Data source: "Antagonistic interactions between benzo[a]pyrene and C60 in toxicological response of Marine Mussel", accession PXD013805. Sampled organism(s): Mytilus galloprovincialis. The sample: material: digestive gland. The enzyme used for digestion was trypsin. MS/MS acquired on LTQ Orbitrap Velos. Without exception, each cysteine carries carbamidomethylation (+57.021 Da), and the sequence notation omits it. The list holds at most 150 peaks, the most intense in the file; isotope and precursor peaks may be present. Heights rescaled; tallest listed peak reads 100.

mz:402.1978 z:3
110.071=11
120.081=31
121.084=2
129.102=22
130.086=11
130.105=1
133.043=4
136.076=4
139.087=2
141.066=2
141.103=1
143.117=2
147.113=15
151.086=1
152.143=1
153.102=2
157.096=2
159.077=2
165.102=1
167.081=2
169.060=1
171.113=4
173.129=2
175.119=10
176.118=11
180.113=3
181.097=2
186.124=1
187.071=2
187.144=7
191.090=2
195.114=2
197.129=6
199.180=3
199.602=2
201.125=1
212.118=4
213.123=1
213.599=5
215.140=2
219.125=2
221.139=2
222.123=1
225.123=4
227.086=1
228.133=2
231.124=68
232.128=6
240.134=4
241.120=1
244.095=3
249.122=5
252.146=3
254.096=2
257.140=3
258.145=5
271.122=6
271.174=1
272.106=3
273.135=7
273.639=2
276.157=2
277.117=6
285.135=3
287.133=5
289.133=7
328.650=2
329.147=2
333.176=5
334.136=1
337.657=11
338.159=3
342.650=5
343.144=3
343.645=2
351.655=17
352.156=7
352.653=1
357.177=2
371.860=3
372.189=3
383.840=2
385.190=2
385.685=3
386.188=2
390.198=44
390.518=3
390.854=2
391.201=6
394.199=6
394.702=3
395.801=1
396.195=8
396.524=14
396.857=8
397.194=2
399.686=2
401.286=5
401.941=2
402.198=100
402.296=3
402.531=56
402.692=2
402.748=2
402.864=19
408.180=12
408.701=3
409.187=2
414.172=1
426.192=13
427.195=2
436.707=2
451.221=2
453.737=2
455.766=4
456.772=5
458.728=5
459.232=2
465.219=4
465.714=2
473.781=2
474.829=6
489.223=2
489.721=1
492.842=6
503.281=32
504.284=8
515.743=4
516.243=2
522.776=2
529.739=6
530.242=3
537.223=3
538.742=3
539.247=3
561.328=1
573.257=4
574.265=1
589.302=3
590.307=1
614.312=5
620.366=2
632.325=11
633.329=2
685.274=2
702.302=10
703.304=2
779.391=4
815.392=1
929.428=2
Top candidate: CKHFELGGEK
Est. probability: 99%
Molecular formula: C52H81N15O16S; Precursor mass error: +0.8 ppm; Intensity explained: 66%; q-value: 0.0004; Source protein: E3 ubiquitin-protein ligase NRDP1 (MGAL_10B069036, A0A8B6DH00); Position in protein: 88-97; Protein's organism: Mytilus galloprovincialis; Observed mass: 1203.572 Da; Stretches of unproven order: none
Fragment matches: 110.071 = imm. H | 120.081 = imm. F | 121.084 = imm. F iso1 | 129.102 = y1-H2O | 130.086 = y1-NH3 | 130.105 = y1-H2O iso1 | 133.043 = a1 | 143.117 = internal LG-CO | 147.113 = y1 | 159.077 = internal GE-CO | 169.060 = internal GE-H2O | 171.113 = internal LG | 187.071 = internal GE | 213.599 = b3++ | 228.133 = internal LGG | 249.122 = internal FE-CO | 252.146 = y5++ | 257.140 = internal HF-CO | 258.145 = y2-H2O | 271.122 = b2-H2O | 272.106 = b2-NH3 | 276.157 = y2 | 277.117 = internal FE | 285.135 = internal HF | 287.133 = b4++ | 289.133 = b2 | 333.176 = y3 | 342.650 = b5-H2O++ | 343.144 = b5-NH3++ | 343.645 = b5-NH3++ iso1 | 351.655 = b5++ | 352.156 = b5++ iso1 | 357.177 = internal ELGG | 372.189 = y4-H2O | 390.198 = y4 | 391.201 = y4 iso1 | 396.195 = precursor-H2O+++ | 396.524 = precursor-NH3+++ | 396.857 = precursor-NH3+++ iso1 | 397.194 = precursor-NH3+++ iso2 | 399.686 = b6-NH3++ | 402.198 = precursor+++ | 402.531 = precursor+++ iso1 | 402.864 = precursor+++ iso2 | 408.180 = b3-H2O | 409.187 = b3-H2O iso1 | 426.192 = b3 | 427.195 = b3 iso1 | 436.707 = b7++ | 458.728 = y8++ | 459.232 = y8++ iso1 | 465.219 = b8++ | 503.281 = y5 | 504.284 = y5 iso1 | 522.776 = y9++ | 529.739 = b9++ | 530.242 = b9++ iso1 | 573.257 = b4 | 574.265 = b4 iso1 | 614.312 = y6-H2O | 632.325 = y6 | 633.329 = y6 iso1 | 685.274 = b5-NH3 | 702.302 = b5 | 703.304 = b5 iso1 | 779.391 = y7 | 815.392 = b6 | 929.428 = b8